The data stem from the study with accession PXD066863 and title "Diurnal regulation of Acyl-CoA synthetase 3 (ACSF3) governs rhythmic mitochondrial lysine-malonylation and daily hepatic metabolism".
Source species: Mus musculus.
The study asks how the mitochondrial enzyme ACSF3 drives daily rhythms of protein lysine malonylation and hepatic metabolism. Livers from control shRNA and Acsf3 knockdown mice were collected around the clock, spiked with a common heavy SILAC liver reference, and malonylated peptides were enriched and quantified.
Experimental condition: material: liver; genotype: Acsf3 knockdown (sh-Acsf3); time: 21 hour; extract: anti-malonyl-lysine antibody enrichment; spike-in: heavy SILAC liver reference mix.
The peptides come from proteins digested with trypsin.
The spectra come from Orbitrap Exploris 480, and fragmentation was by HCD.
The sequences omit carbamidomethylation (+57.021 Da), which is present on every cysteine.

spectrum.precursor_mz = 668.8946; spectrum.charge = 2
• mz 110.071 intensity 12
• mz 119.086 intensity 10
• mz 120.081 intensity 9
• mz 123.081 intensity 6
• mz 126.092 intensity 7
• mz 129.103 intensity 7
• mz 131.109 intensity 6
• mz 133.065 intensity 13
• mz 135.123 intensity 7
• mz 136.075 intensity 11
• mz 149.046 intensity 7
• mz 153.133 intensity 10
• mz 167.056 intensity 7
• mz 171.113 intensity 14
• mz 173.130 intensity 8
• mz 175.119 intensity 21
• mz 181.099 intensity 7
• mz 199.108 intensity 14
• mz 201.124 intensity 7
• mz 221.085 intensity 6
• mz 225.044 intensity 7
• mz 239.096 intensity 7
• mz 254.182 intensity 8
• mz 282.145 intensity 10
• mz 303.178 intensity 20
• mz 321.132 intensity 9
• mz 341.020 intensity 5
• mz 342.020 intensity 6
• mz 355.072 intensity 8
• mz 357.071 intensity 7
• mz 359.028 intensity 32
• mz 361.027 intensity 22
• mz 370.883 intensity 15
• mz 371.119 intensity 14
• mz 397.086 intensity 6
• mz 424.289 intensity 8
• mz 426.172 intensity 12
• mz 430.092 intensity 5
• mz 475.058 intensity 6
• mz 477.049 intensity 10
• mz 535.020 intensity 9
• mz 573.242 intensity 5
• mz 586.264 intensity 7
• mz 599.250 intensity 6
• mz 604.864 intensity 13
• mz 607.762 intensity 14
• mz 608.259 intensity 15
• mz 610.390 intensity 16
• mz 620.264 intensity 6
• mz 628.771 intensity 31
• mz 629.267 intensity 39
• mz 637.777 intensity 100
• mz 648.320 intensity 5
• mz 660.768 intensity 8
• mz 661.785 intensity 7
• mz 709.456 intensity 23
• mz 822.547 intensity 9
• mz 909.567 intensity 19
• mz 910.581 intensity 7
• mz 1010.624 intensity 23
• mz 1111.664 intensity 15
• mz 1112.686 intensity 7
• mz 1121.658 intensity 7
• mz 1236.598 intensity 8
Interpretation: GAPTTSLVSVAVTK[Label:13C(6)] (99%)
Chemical formula: C52[13C]6H103N15O20
Theoretical neutral mass: 1335.7705 Da
Precursor mass error: +3.1 ppm
Bond coverage: 10 of 13
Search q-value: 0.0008
Species: Mus musculus
Observed mass: 1335.775 Da
What each peak is: 1010.624 y10; 709.456 y7; 909.567 y9; 610.390 y6; 1111.664 y11; 604.864 y12^2; 153.133 y1; 822.547 y8; 424.289 y4; 254.182 y2; 135.123 y1-18